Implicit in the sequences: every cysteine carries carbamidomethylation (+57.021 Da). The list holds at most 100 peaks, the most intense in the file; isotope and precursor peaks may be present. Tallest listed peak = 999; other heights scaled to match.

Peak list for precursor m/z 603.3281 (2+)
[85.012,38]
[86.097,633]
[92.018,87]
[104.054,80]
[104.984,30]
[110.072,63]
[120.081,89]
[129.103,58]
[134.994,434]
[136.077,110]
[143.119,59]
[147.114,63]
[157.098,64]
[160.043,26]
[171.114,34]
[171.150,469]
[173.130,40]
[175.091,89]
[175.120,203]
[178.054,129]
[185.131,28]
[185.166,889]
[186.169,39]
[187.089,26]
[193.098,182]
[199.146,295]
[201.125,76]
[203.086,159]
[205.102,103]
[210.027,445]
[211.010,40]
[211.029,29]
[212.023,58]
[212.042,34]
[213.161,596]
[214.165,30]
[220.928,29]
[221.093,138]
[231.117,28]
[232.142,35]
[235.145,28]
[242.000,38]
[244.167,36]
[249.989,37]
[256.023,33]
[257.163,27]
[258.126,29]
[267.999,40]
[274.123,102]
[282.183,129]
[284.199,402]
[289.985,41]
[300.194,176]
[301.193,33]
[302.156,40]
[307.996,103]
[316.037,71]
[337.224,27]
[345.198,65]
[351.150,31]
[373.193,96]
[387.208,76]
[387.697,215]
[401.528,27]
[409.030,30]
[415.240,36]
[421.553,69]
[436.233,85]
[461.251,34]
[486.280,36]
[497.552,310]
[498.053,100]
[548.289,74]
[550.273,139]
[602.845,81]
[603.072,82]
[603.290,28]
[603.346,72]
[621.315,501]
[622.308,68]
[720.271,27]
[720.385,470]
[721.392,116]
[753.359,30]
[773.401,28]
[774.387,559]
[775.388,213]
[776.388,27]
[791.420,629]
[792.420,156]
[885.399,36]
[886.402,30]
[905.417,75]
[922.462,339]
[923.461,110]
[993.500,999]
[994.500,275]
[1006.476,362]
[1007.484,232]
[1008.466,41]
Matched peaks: 175.120 = y1; 232.142 = y2; 436.233 = y4; 550.273 = y5; 621.315 = y6; 720.385 = y7; 791.420 = y8; 922.462 = y9; 993.500 = y10; 213.161 = b2; 284.199 = b3; 415.240 = b4; 486.280 = b5; 774.387 = y8-NH3; 387.697 = y8-NH3 2+; 185.166 = a2; 143.119 = int(AV-CO); 171.114 = int(AV); 175.091 = int(AM-CO); 185.131 = int(IA); 203.086 = int(AM); 274.123 = int(AMA); 302.156 = int(MAV); 373.193 = int(AMAV); 387.208 = int(IAMA); 86.097 = imm(L/I); 104.054 = imm(M); 120.081 = imm(F); 186.169 = a2 isotope; 214.165 = b2 isotope; 721.392 = y7 isotope; 775.388 = y8-NH3 isotope; 776.388 = y8-NH3 2nd isotope; 792.420 = y8 isotope; 923.461 = y9 isotope; 994.500 = y10 isotope
Plausible peptides:
* VIAMAVANGFGR [firm]
Modifications: none | Molecular formula: C53H88N16O14S | Precursor error: +2.5 ppm | Share of listed intensity explained: 59% | Backbone bonds with an ion: 9 of 11 | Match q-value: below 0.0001 | Residues whose order the peaks leave open: V1-I2, G9-F10

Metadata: Cleavage enzyme: trypsin. Analysis was carried out on Q Exactive.